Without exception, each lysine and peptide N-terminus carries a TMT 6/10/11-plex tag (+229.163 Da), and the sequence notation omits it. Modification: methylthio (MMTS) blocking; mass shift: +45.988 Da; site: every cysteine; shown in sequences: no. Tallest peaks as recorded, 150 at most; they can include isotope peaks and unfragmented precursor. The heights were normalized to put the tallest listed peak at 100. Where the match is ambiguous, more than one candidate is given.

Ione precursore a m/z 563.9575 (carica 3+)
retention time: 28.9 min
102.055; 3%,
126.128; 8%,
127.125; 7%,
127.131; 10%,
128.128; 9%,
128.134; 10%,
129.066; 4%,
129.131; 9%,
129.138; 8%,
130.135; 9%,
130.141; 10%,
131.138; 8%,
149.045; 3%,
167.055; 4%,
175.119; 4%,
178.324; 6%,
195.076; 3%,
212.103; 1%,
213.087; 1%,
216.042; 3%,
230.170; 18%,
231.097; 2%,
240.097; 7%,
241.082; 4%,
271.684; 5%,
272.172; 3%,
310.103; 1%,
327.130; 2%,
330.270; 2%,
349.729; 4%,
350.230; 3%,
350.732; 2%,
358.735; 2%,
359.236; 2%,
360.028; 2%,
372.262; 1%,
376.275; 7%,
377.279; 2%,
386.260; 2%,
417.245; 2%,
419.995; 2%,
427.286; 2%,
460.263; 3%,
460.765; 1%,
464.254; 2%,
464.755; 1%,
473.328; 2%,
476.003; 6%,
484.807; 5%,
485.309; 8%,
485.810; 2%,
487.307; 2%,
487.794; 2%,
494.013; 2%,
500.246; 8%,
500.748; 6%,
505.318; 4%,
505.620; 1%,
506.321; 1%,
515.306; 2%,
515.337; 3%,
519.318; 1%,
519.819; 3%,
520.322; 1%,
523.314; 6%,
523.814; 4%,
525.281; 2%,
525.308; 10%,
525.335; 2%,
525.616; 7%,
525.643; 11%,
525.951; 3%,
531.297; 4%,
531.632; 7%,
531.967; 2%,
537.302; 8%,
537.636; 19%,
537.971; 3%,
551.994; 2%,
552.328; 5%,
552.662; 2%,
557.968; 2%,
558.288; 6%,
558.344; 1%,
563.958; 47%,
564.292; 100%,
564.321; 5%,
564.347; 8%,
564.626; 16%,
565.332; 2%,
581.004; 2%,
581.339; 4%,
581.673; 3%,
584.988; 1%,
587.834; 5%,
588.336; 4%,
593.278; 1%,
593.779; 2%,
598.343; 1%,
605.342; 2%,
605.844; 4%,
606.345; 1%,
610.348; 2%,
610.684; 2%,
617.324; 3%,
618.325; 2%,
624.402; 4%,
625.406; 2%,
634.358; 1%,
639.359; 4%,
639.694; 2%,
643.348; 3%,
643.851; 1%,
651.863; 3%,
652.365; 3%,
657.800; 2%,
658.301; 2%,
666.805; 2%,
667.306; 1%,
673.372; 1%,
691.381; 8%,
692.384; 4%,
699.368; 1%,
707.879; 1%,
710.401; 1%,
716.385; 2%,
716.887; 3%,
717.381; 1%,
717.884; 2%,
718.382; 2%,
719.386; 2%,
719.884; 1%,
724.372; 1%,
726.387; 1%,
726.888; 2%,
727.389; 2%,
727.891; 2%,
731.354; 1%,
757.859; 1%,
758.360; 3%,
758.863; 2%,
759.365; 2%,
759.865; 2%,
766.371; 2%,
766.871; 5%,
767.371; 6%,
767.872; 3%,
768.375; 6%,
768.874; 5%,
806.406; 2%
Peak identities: 376.275: y1 | 505.318: y2 | 634.358: y3 | 691.381: y4 | 806.406: y5 | 386.260: b2 | 271.684: b3++ | 500.246: b6++ | 593.278: b8++ | 657.800: b9++ | 487.307: y2-H2O | 673.372: y4-H2O | 525.335: b3-NH3 | 624.402: b4-NH3 | 531.297: parent-H3PO4+++ | 558.288: parent-NH3+++ | 563.958: parent+++ | 102.055: immonium E | 216.042: immonium Y(ph) | 230.170: cleaved tag | 126.128: reporter ion | 127.125: reporter ion | 127.131: reporter ion | 128.128: reporter ion | 128.134: reporter ion | 129.131: reporter ion | 129.138: reporter ion | 130.135: reporter ion | 130.141: reporter ion | 131.138: reporter ion | 377.279: y1 13C | 500.748: b6++ 13C | 506.321: y2 13C | 531.632: parent-H3PO4+++ 13C | 531.967: parent-H3PO4+++ 13C2 | 593.779: b8++ 13C | 625.406: b4-NH3 13C | 658.301: b9++ 13C | 692.384: y4 13C
Sequence: GVRVY(ph)DGEEK [firm]
Mods: phosphorylation on Y5; Elemental formula: C65[13C]8H119N16[15N]2O25P; Precursor mass error: -2.0 ppm; Share of listed intensity explained: 35%; Bonds covered: 7 of 9; Protein match: Vacuolar protein-sorting-associated protein 36 (Vps36, Q91XD6); Protein positions: 23-32; Order taken from the database: G1-V2, V4-Y5

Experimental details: In terms of species, the sample is from Mus musculus. Conditions of this sample: strain: C57BL/6J; material: quadriceps muscle; extract: TiO2 phosphopeptide enrichment (acetyl-lysine flow-through); sex: female; mixed groups: young, aged, aged + Corylin, pooled reference. Cleavage enzyme: trypsin. Spectra were acquired on Orbitrap Fusion Lumos.